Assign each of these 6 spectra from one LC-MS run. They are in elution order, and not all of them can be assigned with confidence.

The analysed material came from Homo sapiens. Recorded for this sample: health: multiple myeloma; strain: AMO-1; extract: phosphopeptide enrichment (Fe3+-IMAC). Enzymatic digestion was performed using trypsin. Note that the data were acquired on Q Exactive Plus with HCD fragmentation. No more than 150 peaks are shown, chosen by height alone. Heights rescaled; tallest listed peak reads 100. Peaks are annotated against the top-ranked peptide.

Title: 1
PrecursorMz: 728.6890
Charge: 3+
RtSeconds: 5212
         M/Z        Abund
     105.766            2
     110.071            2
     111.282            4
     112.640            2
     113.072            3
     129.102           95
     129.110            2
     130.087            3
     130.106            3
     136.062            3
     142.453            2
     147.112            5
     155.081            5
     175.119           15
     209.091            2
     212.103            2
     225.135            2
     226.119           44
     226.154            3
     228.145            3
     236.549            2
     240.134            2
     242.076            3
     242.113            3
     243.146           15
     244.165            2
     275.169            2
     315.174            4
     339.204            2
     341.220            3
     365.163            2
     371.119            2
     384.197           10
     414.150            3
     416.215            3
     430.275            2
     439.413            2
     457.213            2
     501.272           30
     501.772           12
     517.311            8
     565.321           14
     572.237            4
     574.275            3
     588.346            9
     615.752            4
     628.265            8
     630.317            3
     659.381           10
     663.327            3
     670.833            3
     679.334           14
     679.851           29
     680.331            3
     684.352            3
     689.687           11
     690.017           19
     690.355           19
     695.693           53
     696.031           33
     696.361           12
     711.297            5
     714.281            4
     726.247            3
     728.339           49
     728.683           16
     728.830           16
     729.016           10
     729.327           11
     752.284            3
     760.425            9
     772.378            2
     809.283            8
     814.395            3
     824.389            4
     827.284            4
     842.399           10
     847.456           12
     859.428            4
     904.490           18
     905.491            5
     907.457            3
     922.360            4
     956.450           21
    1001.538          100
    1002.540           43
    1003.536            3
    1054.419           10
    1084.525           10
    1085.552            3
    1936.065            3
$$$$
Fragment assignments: 175.12 y1 +R | 430.28 y4 +GVV | 517.31 y5 +S | 588.35 y6 +A | 659.38 y7 +A | 760.43 y8 +T | 847.46 y9 +S | 904.49 y10 +G | 1001.54 y11 +P | 501.27 y11++ | 565.32 y12++ +K | 228.15 b2 +RA | 315.17 b3 +S | 726.25 b6 +S[+79.9663]ED | 827.28 b7 +T | 414.15 b7++ | 1054.42 b9 +LN | 384.20 b4-H3PO4 | 628.27 b6-H3PO4 | 809.28 b7-H2O | 365.16 b7-H3PO4++ | 842.40 b8-H3PO4 | 922.36 b8-H2O | 956.45 b9-H3PO4 | 1084.53 b10-H3PO4 | 663.33 b13-H3PO4++ | 695.69 precursor-H3PO4+++ | 155.08 PG internal | 226.15 KP internal | 242.11 PGS internal | 243.15 NK internal | 501.77 y11++ 13C | 696.03 precursor-H3PO4+++ 13C | 696.36 precursor-H3PO4+++ 13C2 | 905.49 y10 13C | 1002.54 y11 13C | 1003.54 y11 13C2
Peptide candidates:
1. RASS[+79.9663]EDTLNKPGSTAASGVVR via the M+1 peak, 90%
2. RAS[+79.9663]SEDTLNKPGSTAASGVVR via the M+1 peak, 10%
Molecular formula: C85H148N29O36P
Calculated mass: 2182.0379 Da
Backbone bonds with an ion: 14 of 20
Neutral mass: 2183.045 Da (M+1 peak)

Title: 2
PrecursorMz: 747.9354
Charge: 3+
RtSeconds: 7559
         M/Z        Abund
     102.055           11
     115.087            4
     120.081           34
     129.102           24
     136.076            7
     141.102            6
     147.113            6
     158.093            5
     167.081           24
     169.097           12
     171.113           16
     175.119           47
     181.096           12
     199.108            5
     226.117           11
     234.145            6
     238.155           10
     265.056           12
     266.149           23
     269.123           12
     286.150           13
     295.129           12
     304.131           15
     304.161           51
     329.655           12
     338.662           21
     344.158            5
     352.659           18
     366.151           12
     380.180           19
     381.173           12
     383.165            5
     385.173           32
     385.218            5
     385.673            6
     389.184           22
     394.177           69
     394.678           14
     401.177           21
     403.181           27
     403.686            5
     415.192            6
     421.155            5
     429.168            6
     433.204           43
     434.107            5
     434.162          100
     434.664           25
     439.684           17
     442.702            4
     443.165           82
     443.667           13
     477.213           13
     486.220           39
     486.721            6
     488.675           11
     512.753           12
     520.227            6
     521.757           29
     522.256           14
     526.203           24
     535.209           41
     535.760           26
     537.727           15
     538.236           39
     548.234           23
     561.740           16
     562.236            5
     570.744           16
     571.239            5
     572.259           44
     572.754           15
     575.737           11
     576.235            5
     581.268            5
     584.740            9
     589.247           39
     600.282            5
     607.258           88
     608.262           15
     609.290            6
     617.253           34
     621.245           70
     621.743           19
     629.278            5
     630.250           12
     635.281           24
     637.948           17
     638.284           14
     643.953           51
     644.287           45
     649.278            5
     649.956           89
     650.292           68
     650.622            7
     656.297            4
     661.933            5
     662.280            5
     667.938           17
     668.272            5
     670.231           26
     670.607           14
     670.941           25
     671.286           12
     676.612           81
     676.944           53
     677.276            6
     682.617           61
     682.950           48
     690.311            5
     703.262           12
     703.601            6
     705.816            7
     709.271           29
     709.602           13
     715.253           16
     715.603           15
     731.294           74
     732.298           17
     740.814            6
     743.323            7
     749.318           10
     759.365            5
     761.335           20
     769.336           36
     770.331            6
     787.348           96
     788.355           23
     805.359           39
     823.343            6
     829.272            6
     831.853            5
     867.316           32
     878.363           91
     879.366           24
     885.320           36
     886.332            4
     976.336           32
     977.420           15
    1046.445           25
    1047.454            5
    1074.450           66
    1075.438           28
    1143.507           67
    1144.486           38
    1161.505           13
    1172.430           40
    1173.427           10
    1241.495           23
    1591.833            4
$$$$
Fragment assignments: 175.12 y1 +R | 304.16 y2 +E | 433.20 y3 +E | 548.23 y4 +D | 829.27 y6 +NS[+79.9663] | 976.34 y7 +F | 488.68 y7++ | 670.23 y10++ +PS[+79.9663]V | 286.15 b2 +ER | 401.18 b3 +D | 538.24 b4 +H | 158.09 y1-NH3 | 415.19 y3-H2O | 617.25 y5-H3PO4 | 731.29 y6-H3PO4 | 366.15 y6-H3PO4++ | 878.36 y7-H3PO4 | 439.68 y7-H3PO4++ | 977.42 y8-H3PO4 | 1241.50 y10-H3PO4 | 621.25 y10-H3PO4++ | 269.12 b2-NH3 | 383.17 b3-H2O | 520.23 b4-H2O | 607.26 b5-H3PO4 | 304.13 b5-H3PO4++ | 352.66 b6-H3PO4++ | 805.36 b7-H3PO4 | 885.32 b7-H2O | 403.18 b7-H3PO4++ | 443.17 b7-H2O++ | 535.21 b9-H3PO4++ | 584.74 b10-H3PO4++ | 102.06 a1 | 120.08 F immonium | 403.69 b7-H3PO4++ 13C | 443.67 b7-H2O++ 13C | 608.26 b5-H3PO4 13C | 621.74 y10-H3PO4++ 13C | 732.30 y6-H3PO4 13C | 879.37 y7-H3PO4 13C
Peptide candidates:
1. ERDHS[+79.9663]PTPS[+79.9663]VFNS[+79.9663]DEER, 90%
2. ERDHS[+79.9663]PT[+79.9663]PSVFNS[+79.9663]DEER, 5%
Molecular formula: C82H127N26O42P3
Calculated mass: 2240.7814 Da
Backbone bonds with an ion: 10 of 16
Neutral mass: 2240.784 Da

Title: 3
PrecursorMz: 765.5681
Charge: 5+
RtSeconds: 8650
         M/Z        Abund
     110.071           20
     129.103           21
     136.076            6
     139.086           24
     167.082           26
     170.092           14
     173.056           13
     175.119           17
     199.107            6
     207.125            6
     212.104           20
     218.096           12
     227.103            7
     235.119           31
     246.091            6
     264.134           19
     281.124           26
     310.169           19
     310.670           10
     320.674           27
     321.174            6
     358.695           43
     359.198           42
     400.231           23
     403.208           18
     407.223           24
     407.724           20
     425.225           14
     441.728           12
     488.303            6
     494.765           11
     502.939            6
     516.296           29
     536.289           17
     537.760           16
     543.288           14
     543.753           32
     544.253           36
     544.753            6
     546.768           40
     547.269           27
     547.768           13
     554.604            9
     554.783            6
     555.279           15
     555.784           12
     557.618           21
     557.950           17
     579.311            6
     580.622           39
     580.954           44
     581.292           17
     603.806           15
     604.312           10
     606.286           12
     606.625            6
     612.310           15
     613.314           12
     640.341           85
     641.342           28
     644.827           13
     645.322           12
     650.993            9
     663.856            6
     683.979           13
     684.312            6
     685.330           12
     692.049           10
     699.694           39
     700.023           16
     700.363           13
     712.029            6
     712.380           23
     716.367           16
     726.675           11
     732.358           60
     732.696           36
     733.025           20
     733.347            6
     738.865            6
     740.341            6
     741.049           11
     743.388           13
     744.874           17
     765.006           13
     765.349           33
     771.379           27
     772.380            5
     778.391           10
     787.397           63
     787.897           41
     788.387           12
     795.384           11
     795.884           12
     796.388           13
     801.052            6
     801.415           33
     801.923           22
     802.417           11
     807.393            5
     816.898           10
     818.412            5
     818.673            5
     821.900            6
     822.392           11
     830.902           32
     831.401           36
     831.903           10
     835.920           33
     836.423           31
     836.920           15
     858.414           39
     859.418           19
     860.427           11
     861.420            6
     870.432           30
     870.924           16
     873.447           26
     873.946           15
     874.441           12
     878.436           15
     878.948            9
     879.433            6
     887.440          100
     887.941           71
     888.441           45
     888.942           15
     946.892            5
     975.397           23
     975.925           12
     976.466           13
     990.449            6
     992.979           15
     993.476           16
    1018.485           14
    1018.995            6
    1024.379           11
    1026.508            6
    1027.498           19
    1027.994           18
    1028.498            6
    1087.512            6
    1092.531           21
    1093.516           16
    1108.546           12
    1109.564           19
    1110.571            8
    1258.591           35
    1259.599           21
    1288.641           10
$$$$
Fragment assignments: 175.12 y1 +R | 543.29 y5 | 640.34 y6 +P | 320.67 y6++ | 771.38 y7 +M | 858.41 y8 +S | 1092.53 y10 +PH | 546.77 y10++ | 1288.64 y12 +PV | 644.83 y12++ | 738.87 y14++ +ST | 787.40 y15++ +P | 835.92 y16++ +P | 557.62 y16+++ | 173.06 b2 +GD | 1258.59 b14 | 795.38 b17++ +PPH | 830.90 b18++ +A | 887.44 b19++ +I | 992.98 b21++ +PN | 537.76 y10-H2O++ | 778.39 y15-H2O++ | 870.43 y17-H3PO4++ | 821.90 b18-H2O++ | 822.39 b18-NH3++ | 878.44 b19-H2O++ | 1027.50 b22-H3PO4++ | 199.11 TP internal | 207.13 HP-CO internal | 212.10 PN internal | 235.12 HP internal | 403.21 AHPP internal | 516.30 PPHAI internal | 579.31 PPSTPV internal | 110.07 H immonium | 321.17 y6++ 13C | 547.27 y10++ 13C | 547.77 y10++ 13C2 | 557.95 y16+++ 13C | 641.34 y6 13C | 772.38 y7 13C | 787.90 y15++ 13C | 795.88 b17++ 13C | 796.39 b17++ 13C2 | 831.40 b18++ 13C | 831.90 b18++ 13C2 | 836.42 y16++ 13C | 836.92 y16++ 13C2 | 859.42 y8 13C | 860.43 y8 13C2 | 887.94 b19++ 13C | 888.44 b19++ 13C2 | 888.94 b19++ 13C3 | 993.48 b21++ 13C | 1027.99 b22-H3PO4++ 13C | 1028.50 b22-H3PO4++ 13C2 | 1259.60 b14 13C
Peptide candidates:
1. GDGPGAPRPGSTAHPPHAIPNS[+79.9663]PPSTPVPHSMPPSPSR via the M+2 peak, 90%
Molecular formula: C162H250N51O53PS
Calculated mass: 3820.7893 Da
Backbone bonds with an ion: 16 of 37
Neutral mass: 3822.804 Da (M+2 peak)

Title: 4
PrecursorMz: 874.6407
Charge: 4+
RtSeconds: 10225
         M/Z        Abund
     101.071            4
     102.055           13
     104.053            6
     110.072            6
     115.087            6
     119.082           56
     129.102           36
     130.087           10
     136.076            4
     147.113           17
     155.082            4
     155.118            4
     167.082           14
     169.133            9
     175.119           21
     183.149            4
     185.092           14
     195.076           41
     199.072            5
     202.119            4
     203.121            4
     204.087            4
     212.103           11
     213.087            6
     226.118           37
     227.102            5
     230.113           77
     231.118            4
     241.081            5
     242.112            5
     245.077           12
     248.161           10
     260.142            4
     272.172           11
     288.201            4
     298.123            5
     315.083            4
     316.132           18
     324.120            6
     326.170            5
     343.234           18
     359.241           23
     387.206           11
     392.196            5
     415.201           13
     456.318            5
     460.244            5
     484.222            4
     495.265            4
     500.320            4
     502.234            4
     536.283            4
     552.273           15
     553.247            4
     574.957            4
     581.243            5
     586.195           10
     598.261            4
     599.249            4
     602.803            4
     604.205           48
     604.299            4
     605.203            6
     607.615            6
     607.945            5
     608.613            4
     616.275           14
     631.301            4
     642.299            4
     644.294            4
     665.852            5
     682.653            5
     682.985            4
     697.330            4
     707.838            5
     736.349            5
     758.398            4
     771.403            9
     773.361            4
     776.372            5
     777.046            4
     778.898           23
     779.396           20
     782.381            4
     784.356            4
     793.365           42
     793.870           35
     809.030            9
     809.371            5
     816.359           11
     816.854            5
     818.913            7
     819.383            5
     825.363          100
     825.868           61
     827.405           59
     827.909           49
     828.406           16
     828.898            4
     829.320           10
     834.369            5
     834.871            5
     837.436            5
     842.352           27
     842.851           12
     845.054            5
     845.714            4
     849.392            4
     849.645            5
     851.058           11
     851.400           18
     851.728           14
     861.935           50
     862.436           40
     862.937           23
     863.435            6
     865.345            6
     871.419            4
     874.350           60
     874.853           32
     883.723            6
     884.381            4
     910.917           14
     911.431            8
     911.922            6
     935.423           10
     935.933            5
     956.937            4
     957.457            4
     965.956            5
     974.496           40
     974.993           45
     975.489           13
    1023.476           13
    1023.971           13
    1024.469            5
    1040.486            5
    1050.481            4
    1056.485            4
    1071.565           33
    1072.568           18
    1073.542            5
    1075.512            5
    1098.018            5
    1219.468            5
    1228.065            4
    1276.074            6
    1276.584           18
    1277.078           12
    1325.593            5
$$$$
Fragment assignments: 175.12 y1 +R | 288.20 y2 +I | 359.24 y3 +A | 837.44 y7 | 974.50 y8 +H | 1071.57 y9 +P | 536.28 y9++ | 665.85 y11++ +MK | 778.90 y13++ +PE | 910.92 y15++ +PS[+79.9663] | 607.62 y15+++ | 1023.48 y17++ +PQ | 682.65 y17+++ | 883.72 y23+++ | 816.85 y29++++ | 230.11 b2 +TQ | 644.29 b6 | 861.94 y15-H3PO4++ | 965.96 y16-H2O++ | 1075.51 y19-H3PO4++ | 1276.07 y23-H3PO4++ | 212.10 b2-H2O | 213.09 b2-NH3 | 202.12 a2 | 849.65 precursor-H3PO4++++ | 242.11 PGS internal | 298.12 PSM-H2O internal | 316.13 PSM internal | 415.20 PSMV internal | 502.23 PSMVS internal | 604.21 PGSC[+57.0215]SD internal | 616.28 PSMVSN internal | 101.07 Q immonium | 102.06 E immonium | 104.05 M immonium | 110.07 H immonium | 136.08 Y immonium | 231.12 b2 13C | 605.20 PGSC[+57.0215]SD internal 13C | 607.95 y15+++ 13C | 682.99 y17+++ 13C | 779.40 y13++ 13C | 862.44 y15-H3PO4++ 13C | 862.94 y15-H3PO4++ 13C2 | 863.44 y15-H3PO4++ 13C3 | 1023.97 y17++ 13C | 1024.47 y17++ 13C2 | 1072.57 y9 13C | 1276.58 y23-H3PO4++ 13C | 1277.08 y23-H3PO4++ 13C2
Peptide candidates:
1. TQPSMVSNPGSC[+57.0215]SDPQPS[+79.9663]PEMKPHSYLDAIR via the M+2 peak, 85%
Molecular formula: C143H226N41O53PS3
Calculated mass: 3492.5149 Da
Backbone bonds with an ion: 13 of 30
Neutral mass: 3494.534 Da (M+2 peak)

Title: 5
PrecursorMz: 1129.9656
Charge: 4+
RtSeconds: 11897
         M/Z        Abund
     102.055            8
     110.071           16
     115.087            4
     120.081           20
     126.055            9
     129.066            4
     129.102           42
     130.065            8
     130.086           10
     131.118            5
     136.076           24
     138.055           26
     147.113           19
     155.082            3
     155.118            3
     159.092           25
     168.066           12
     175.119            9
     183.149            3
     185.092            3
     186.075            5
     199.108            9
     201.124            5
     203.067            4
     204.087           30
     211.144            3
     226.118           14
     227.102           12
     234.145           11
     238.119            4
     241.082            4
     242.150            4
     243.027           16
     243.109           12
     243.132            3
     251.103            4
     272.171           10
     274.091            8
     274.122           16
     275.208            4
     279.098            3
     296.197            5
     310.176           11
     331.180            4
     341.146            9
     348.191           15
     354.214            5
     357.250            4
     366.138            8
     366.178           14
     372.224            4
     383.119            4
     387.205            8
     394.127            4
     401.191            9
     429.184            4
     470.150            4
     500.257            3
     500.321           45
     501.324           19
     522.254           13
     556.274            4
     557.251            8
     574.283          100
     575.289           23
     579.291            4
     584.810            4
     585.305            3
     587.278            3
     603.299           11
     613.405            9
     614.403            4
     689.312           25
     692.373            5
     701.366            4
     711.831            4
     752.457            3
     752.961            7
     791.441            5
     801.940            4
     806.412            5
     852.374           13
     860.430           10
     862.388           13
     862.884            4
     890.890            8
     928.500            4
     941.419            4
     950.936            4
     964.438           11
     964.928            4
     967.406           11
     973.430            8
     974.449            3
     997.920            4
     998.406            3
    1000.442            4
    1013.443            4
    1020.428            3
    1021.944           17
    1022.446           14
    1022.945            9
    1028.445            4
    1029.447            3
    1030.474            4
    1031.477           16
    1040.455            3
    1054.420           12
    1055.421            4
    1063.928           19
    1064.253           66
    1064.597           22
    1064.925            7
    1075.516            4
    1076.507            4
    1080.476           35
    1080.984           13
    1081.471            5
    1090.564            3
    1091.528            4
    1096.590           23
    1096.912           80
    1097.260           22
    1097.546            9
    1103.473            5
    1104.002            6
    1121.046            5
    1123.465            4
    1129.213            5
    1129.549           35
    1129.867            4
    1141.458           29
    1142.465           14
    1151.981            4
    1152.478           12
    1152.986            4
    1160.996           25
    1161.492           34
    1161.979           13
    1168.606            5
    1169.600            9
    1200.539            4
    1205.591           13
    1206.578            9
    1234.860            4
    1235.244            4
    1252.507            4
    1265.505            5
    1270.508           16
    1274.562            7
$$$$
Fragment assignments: 147.11 y1 +K | 234.15 y2 +S | 348.19 y3 +N | 574.28 y5 +PE | 689.31 y6 +D | 852.37 y7 +Y | 967.41 y8 +D | 1054.42 y9 +S | 1141.46 y10 +S | 1270.51 y11 +E | 366.18 b3 +LDH | 579.29 b5 +VN | 692.37 b6 +I | 791.44 b7 +V | 928.50 b8 +H | 310.18 b8+++ | 1205.59 b10 +YN | 603.30 b10++ | 711.83 b12++ +GC[+57.0215] | 862.39 b14++ +WD | 890.89 b15++ +G | 964.44 b16++ +F | 1021.94 b17++ +D | 1103.47 b18++ +Y | 1161.00 b19++ +D | 129.10 y1-H2O | 130.09 y1-NH3 | 556.27 y5-H2O | 557.25 y5-NH3 | 1123.47 y10-H2O | 1252.51 y11-H2O | 1013.44 b17-NH3++ | 1151.98 b19-H2O++ | 1152.48 b19-NH3++ | 1265.51 b21-NH3++ | 201.12 a2 | 199.11 PE-CO internal | 203.07 SD internal | 227.10 PE internal | 243.13 LE internal | 251.10 DY-CO internal | 279.10 DY internal | 341.15 PEN internal | 394.13 DYD internal | 102.06 E immonium | 110.07 H immonium | 120.08 F immonium | 136.08 Y immonium | 159.09 W immonium | 575.29 y5 13C | 862.88 b14++ 13C | 1022.45 b17++ 13C | 1022.95 b17++ 13C2 | 1055.42 y9 13C | 1142.47 y10 13C | 1152.99 b19-NH3++ 13C | 1161.49 b19++ 13C
Peptide candidates:
1. LDHVNIVHYNGC[+57.0215]WDGFDYDPETSDDS[+79.9663]LESSDYDPENSK via the M+2 peak, 40%
2. LDHVNIVHYNGC[+57.0215]WDGFDYDPETS[+79.9663]DDSLESSDYDPENSK via the M+2 peak, 30%
3. LDHVNIVHYNGC[+57.0215]WDGFDYDPET[+79.9663]SDDSLESSDYDPENSK via the M+2 peak, 15%
Neutral mass: 4515.833 Da (M+2 peak)

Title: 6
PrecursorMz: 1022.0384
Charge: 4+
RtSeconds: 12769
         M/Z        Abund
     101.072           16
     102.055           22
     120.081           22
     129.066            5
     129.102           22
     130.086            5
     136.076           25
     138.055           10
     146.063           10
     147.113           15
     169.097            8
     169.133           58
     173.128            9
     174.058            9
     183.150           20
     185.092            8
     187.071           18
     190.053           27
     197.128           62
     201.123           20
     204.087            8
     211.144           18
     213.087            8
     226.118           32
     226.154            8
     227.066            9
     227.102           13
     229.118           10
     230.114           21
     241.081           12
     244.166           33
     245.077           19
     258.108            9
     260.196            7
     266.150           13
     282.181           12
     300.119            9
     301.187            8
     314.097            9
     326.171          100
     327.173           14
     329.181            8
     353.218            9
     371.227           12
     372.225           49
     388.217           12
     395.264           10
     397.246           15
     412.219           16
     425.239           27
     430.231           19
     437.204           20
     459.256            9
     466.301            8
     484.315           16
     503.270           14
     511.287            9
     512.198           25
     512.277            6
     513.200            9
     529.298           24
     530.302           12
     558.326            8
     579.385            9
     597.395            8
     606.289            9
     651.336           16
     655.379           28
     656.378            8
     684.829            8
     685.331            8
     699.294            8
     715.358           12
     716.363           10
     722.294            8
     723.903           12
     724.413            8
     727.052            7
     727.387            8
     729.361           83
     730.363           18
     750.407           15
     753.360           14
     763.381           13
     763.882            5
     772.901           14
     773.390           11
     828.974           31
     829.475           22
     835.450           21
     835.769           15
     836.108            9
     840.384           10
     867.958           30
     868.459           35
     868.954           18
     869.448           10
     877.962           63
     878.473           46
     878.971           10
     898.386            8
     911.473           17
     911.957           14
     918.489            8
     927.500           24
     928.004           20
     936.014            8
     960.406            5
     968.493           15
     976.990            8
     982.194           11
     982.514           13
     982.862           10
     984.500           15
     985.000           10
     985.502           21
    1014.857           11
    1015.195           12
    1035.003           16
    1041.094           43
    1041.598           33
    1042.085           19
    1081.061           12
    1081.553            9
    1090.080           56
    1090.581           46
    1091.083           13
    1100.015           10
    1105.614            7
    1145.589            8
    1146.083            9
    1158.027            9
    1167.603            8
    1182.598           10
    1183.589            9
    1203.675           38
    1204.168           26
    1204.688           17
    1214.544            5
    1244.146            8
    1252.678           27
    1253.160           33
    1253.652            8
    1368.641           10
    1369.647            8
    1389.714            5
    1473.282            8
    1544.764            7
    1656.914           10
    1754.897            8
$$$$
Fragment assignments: 147.11 y1 +K | 244.17 y2 +P | 388.22 y4 +GS | 459.26 y5 +A | 558.33 y6 +V | 655.38 y7 +P | 1544.76 y15 | 772.90 y15++ | 1754.90 y17 +PL | 877.96 y17++ | 927.50 y18++ +V | 1090.08 y21++ +PLD | 727.05 y21+++ | 1252.68 y24++ +PVE | 835.45 y24+++ | 868.46 y25+++ +V | 911.47 y26+++ +E | 371.23 b4 | 484.32 b5 +L | 597.40 b6 +L | 1182.60 b11 | 129.10 y1-H2O | 130.09 y1-NH3 | 226.15 y2-H2O | 715.36 y14-H2O++ | 723.90 y15-H3PO4++ | 1656.91 y17-H3PO4 | 828.97 y17-H3PO4++ | 918.49 y18-H2O++ | 936.01 y19-H3PO4++ | 1041.09 y21-H3PO4++ | 1081.06 y21-H2O++ | 1105.61 y22-H3PO4++ | 1145.59 y22-H2O++ | 1203.68 y24-H3PO4++ | 1244.15 y24-NH3++ | 353.22 b4-H2O | 466.30 b5-H2O | 579.39 b6-H2O | 326.17 EVP internal | 412.22 PVAGS internal | 425.24 EVPV internal | 651.34 PVEPLD internal | 102.06 E immonium | 136.08 Y immonium | 327.17 EVP internal 13C | 656.38 y7 13C | 727.39 y21+++ 13C | 829.48 y17-H3PO4++ 13C | 928.00 y18++ 13C | 1041.60 y21-H3PO4++ 13C | 1081.55 y21-H2O++ 13C | 1090.58 y21++ 13C | 1091.08 y21++ 13C2 | 1146.08 y22-H2O++ 13C | 1204.17 y24-H3PO4++ 13C
Peptide candidates:
1. LASVLLYSDYGIGEVPVEPLDVPLPSTIRPAS[+79.9663]PVAGSPK via the M+1 peak, 65%
2. LASVLLYSDYGIGEVPVEPLDVPLPS[+79.9663]TIRPASPVAGSPK via the M+1 peak, 15%
3. LASVLLYSDYGIGEVPVEPLDVPLPST[+79.9663]IRPASPVAGSPK via the M+1 peak, 10%
Neutral mass: 4084.124 Da (M+1 peak)